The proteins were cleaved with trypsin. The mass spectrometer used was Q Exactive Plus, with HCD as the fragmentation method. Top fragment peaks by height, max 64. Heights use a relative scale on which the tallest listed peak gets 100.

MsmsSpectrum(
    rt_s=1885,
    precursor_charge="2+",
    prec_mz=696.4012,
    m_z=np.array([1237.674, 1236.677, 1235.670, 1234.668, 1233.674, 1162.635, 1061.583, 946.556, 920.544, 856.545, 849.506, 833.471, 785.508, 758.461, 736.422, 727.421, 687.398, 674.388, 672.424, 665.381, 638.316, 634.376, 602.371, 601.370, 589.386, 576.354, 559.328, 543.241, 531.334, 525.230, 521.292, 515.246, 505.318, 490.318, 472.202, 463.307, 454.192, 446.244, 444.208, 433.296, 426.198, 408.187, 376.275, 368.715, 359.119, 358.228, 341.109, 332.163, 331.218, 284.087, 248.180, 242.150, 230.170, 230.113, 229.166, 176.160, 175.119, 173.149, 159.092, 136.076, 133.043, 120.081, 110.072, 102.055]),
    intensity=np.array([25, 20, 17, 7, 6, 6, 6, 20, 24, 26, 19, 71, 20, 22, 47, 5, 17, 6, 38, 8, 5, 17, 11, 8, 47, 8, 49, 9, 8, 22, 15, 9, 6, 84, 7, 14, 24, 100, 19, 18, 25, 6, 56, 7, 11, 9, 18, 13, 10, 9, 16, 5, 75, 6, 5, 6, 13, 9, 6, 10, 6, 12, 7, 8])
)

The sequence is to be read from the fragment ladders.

Precursor m/z 696.4012 at 2+ works out to 1390.788 Da neutral mass.

y ladder from the C-terminus, baseline water + proton = 19.018:
y1 376.275: +357.257 = K(+229.16)
y2 463.307: +87.032 = S
y? 665.381: +202.074 = a gap that could be A + M, or D + S
y? 736.422: +71.041 = A
y? 833.471: +97.049 = P
y? 946.556: +113.085 = L/I
y? 1061.583: +115.027 = D
Interval from the last y ion to the full peptide (MH+): 330.21 = T with the terminal +229.16

b ladder, starting at 1.007 for a proton, read from the N-terminus:
b1 331.218: +330.211 = T with the terminal +229.16
b2 446.244: +115.026 = D
b3 559.328: +113.084 = L/I
b5 727.421: +168.093 = a gap that could be A + P
MH+ less water exceeds the last b ion by 646.36, corresponding to an unread stretch

Combined: [TMT6plex]-TDLPA<gap 202.074>SK[TMT6plex]. These steps give only the mass of each gap. Each L may be isoleucine.

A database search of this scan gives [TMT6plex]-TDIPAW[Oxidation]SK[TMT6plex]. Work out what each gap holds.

- W[Oxidation]: calculated 202.074, observed 202.074
Peptide mass: 1390.786 Da (calculated).

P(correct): 0.90
Explained peaks: Imm-W at 159.092, cleaved tag at 230.170, b1 at 331.218, y4^2+ at 368.715, y1 at 376.275, b2 at 446.244, y2 at 463.307, a3 at 531.334, b3 at 559.328, y3 at 665.381, precursor-H2O^2+ at 687.398, b5 at 727.421, y4 at 736.422, y5 at 833.471, y6 at 946.556, y7 at 1061.583